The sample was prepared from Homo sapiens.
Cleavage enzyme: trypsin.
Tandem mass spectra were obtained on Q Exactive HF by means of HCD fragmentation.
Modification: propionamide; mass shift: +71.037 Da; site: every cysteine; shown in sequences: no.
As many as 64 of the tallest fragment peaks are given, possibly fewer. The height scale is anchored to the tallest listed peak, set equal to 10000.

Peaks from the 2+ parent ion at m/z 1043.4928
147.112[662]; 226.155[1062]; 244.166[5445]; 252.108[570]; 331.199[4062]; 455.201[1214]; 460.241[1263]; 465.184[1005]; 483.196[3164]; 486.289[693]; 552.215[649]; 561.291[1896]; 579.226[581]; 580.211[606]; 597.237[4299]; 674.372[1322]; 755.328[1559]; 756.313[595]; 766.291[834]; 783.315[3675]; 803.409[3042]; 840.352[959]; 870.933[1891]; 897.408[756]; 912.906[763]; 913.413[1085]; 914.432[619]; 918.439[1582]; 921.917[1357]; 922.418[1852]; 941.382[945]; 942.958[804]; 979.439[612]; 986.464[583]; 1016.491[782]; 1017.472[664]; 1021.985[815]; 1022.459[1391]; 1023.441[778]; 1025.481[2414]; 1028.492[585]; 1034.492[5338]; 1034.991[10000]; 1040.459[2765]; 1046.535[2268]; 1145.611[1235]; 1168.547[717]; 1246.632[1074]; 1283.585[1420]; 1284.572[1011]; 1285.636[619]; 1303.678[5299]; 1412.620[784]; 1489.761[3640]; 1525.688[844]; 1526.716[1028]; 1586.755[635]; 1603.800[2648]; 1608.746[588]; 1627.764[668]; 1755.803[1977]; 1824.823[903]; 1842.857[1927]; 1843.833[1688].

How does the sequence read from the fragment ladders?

Taking the precursor at m/z 1043.4928 with its charge of 2+, we get a neutral mass of 2084.971 Da.

y fragments, read from the C-terminus, starting with one water and one proton (19.018):
y1 147.112: +128.094 = K
y2 244.166: +97.054 = P
y3 331.199: +87.033 = S
y4 460.241: +129.042 = E
y5 561.291: +101.050 = T
y6 674.372: +113.081 = L/I
y7 803.409: +129.037 = E
y8 918.439: +115.030 = D
y9 1046.535: +128.096 = K
y10 1145.611: +99.076 = V
y12 1303.678: +158.067 = possibly A + S, or G + T (order not shown)
y13 1489.761: +186.083 = W
y14 1603.800: +114.039 = N
From the last y ion to the intact peptide (MH+): 482.18 = residues left unassigned

b ions: N-terminus first, starting mass one proton (1.007):
b ion 483.196: +482.189 = residues left unassigned
b ion 597.237: +114.041 = N
b ion 783.315: +186.078 = W
b ion 840.352: +57.037 = G
b ion 941.382: +101.030 = T
b ion 1040.459: +99.077 = V
b ion 1168.547: +128.088 = K
b ion 1283.585: +115.038 = D
b ion 1412.620: +129.035 = E
b ion 1525.688: +113.068 = L/I

That gives <gap 482.189>NWGTVKDELTESPK; these steps do not settle the rest. I and L are not distinguished.

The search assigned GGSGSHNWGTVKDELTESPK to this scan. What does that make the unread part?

The gap of 482.189 is GGSGSH, calculated 482.187.
The peptide's calculated mass is 2084.976 Da.

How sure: 99%
Annotated peaks: 147.112: y(1), 226.155: y(2)-H2O, 244.166: y(2), 252.108: int. HN, 331.199: y(3), 455.201: a(6), 460.241: y(4), 465.184: b(6)-H2O, 483.196: b(6), 561.291: y(5), 579.226: b(7)-H2O, 580.211: b(7)-NH3, 597.237: b(7), 674.372: y(6), 766.291: b(8)-NH3, 783.315: b(8), 803.409: y(7), 840.352: b(9), 870.933: y(15) 2+, 912.906: b(18)-H2O 2+, 913.413: b(18)-NH3 2+, 914.432: y(16) 2+, 918.439: y(8), 921.917: b(18) 2+, 922.418: b(18) 2+ isotope, 941.382: b(10), 942.958: y(17) 2+, 986.464: y(18) 2+, 1022.459: b(11)-H2O, 1023.441: b(11)-NH3, 1034.492: prec-H2O 2+, 1034.991: prec-NH3 2+, 1040.459: b(11), 1046.535: y(9), 1145.611: y(10), 1168.547: b(12), 1246.632: y(11), 1283.585: b(13), 1303.678: y(12), 1412.620: b(14), 1489.761: y(13), 1525.688: b(15), 1586.755: y(14)-NH3, 1603.800: y(14), 1608.746: b(16)-H2O, 1755.803: b(17), 1824.823: b(18)-H2O, 1842.857: b(18)